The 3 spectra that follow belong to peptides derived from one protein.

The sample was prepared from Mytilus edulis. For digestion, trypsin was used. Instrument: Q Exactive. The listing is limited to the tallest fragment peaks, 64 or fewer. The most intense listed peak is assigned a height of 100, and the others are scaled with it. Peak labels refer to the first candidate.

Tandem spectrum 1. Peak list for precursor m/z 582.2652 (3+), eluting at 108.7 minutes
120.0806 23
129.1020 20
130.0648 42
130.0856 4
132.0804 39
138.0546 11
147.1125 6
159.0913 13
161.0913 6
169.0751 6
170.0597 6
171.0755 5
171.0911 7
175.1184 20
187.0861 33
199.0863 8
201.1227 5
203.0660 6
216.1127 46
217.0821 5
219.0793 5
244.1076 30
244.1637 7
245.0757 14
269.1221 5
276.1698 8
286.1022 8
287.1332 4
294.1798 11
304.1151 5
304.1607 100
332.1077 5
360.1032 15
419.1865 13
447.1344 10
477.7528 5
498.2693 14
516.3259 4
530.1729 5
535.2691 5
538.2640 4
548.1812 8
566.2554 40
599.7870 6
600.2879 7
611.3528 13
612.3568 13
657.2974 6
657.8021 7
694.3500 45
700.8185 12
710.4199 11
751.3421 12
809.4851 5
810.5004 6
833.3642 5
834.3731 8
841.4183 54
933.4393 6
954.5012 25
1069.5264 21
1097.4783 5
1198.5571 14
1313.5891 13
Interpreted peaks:
y1 175.1184
y2 304.1607
y3 419.1865
y4 566.2554
y5 694.3500
y6 841.4183
y7 954.5012
y7^2+ 477.7528
y8 1069.5264
y8^2+ 535.2691
y9^2+ 599.7870
y10 1313.5891
y10^2+ 657.2974
y11^2+ 700.8185
y12^2+ 751.3421
b2 244.1076
y2-NH3 287.1332
a2 216.1127
internal SD 203.0660
internal DE-CO 217.0821
internal DE 245.0757
internal FK 276.1698
internal TSD-H2O 286.1022
internal TSD 304.1151
internal SDE 332.1077
internal DED 360.1032
internal SDED 447.1344
internal FKFD 538.2640
immonium F 120.0806
immonium W 159.0913
y9^2+ iso1 600.2879
y10^2+ iso1 657.8021
ID: GWTSDEDLFKFDER
Chance of being right: 99%
Apparently also in the isolation window: AM(ox)IEKDEVVVIGFFK, 3+, precursor 580.98. Ions: y1 147.1125, b2 219.0793, y2 294.1798, y4 498.2693, y5 611.3528, y6 710.4199, y7 809.4851, b7 833.3642

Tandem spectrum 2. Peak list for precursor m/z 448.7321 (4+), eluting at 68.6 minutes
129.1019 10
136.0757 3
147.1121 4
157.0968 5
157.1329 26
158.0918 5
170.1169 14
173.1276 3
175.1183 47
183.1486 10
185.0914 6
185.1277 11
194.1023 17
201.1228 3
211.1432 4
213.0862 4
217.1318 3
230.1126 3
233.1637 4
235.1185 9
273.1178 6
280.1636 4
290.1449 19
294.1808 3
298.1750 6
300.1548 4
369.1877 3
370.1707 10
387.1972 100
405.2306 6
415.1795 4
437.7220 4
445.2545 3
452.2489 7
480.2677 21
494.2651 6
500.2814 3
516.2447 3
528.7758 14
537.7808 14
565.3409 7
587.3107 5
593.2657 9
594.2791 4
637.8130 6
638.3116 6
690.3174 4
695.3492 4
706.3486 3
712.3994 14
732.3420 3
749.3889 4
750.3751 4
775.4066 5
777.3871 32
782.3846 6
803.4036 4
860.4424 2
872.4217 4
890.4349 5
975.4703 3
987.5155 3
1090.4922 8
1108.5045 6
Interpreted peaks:
y1 175.1183
y2 290.1449
y3 387.1972
y3^2+ 194.1023
y4 500.2814
y5 587.3107
b2 185.1277
b3 300.1548
b4 415.1795
b7 777.3871
b8^2+ 437.7220
b9 987.5155
b9^2+ 494.2651
b10^2+ 537.7808
y1-NH3 158.0918
y2-NH3 273.1178
y3-H2O 369.1877
y3-NH3 370.1707
b10-H2O^2+ 528.7758
b12-H2O^2+ 637.8130
a2 157.1329
a7 749.3889
internal IS-CO 173.1276
internal PI-CO 183.1486
internal PD-CO 185.0914
internal IS 201.1228
internal PI 211.1432
internal PD 213.0862
internal PH 235.1185
internal PIS-H2O 280.1636
internal PIS 298.1750
internal PHPI 445.2545
internal PISMS 516.2447
b12-H2O^2+ iso1 638.3116
ID: ALDDKPHPISMSLPDR
Chance of being right: 99%

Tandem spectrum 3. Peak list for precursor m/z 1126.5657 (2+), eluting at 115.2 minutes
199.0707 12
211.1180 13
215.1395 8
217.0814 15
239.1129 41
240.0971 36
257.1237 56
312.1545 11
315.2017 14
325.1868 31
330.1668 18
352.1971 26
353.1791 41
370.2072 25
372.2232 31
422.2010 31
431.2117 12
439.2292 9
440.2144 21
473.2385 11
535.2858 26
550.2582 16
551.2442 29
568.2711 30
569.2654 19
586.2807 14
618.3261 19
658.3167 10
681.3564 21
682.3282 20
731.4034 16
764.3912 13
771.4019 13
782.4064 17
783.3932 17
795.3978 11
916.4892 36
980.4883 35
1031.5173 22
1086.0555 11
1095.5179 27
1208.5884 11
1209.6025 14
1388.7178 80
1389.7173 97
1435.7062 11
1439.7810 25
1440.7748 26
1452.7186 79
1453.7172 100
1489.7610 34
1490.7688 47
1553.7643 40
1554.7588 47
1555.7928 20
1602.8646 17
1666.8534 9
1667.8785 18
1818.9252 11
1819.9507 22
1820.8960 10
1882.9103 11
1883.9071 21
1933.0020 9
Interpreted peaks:
y3 315.2017
y4 372.2232
y5 535.2858
y6 682.3282
y7 795.3978
y9 980.4883
y10 1095.5179
y11 1208.5884
y13 1452.7186
y14 1553.7643
y15 1666.8534
y17 1882.9103
b2 257.1237
b3 370.2072
b5 586.2807
y6-CH4SO 618.3261
y7-CH4SO 731.4034
y9-CH4SO 916.4892
y10-CH4SO 1031.5173
y13-CH4SO 1388.7178
y13-NH3 1435.7062
y14-CH4SO 1489.7610
y17-CH4SO 1818.9252
b2-H2O 239.1129
b2-NH3 240.0971
b3-H2O 352.1971
b3-NH3 353.1791
b4-H2O 439.2292
b4-NH3 440.2144
b5-H2O 568.2711
b6-H2O 681.3564
b7-H2O 782.4064
b7-NH3 783.3932
internal SE-H2O 199.0707
internal IT 215.1395
internal SE 217.0814
internal ISE-H2O 312.1545
internal ISE 330.1668
internal SEIT 431.2117
internal PFID 473.2385
internal PFIDGQ 658.3167
y13-CH4SO iso1 1389.7173
y13 iso1 1453.7172
y14-CH4SO iso1 1490.7688
y14 iso1 1554.7588
y17 iso1 1883.9071
ID: QQISEITPFIDGQLM(ox)YGPAK
Chance of being right: 99%

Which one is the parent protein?
DUOX (MEDL_49122, A0A8S3TSJ0).

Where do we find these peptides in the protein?
QQISEITPFIDGQLMYGPAK (161-180), ALDDKPHPISMSLPDR (196-211), GWTSDEDLFKFDER (276-289).

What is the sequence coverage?
50 out of 329 residues (15%).